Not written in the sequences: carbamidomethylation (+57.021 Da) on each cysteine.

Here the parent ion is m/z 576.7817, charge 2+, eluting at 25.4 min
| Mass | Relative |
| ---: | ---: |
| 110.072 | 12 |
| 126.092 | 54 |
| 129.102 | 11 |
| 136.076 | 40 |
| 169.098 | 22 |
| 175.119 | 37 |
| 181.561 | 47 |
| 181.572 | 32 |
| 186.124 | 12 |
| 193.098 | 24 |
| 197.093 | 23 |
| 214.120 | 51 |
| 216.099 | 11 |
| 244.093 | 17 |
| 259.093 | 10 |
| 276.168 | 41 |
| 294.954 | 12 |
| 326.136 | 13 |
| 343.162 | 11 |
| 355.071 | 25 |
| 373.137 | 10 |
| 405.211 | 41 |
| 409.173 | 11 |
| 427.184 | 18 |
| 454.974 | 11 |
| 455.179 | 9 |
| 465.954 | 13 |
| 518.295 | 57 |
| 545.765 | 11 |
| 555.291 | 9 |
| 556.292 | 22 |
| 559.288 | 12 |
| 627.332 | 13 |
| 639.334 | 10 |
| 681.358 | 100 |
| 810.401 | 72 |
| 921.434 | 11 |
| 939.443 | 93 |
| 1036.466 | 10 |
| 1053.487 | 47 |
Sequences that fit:
#1 VNEEYIETR [99%]
PTMs: none; Elemental formula: C49H77N13O19; Precursor error: +2.6 ppm; Matched intensity: 66%; Bonds covered: 8 of 8; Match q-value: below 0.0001; Protein: Cystathionine gamma-synthase (STR2, P47164); Location: 185-193; Taxon: Saccharomyces cerevisiae; Precursor neutral mass: 1151.549 Da; Order not fixed by the main ion series: none
Ions assigned:
mz,ion
681.358,y5
939.443,y7
810.401,y6
518.295,y4
214.120,b2
1053.487,y8
276.168,y2
405.211,y3
136.076,immonium Y
175.119,y1
197.093,b2-NH3
244.093,internal-NE
326.136,b3-NH3
186.124,a2
343.162,b3
921.434,y7-H2O
216.099,internal-NE-CO
1036.466,y8-NH3
259.093,internal-EE
373.137,internal-NEE
455.179,b4-NH3

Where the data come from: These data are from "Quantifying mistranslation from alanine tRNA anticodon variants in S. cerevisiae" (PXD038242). The biological material was derived from Saccharomyces cerevisiae. Sample details: material: cells; medium: medium lacking leucine and uracil. Digestion enzyme: trypsin. Setup: Orbitrap Eclipse, HCD.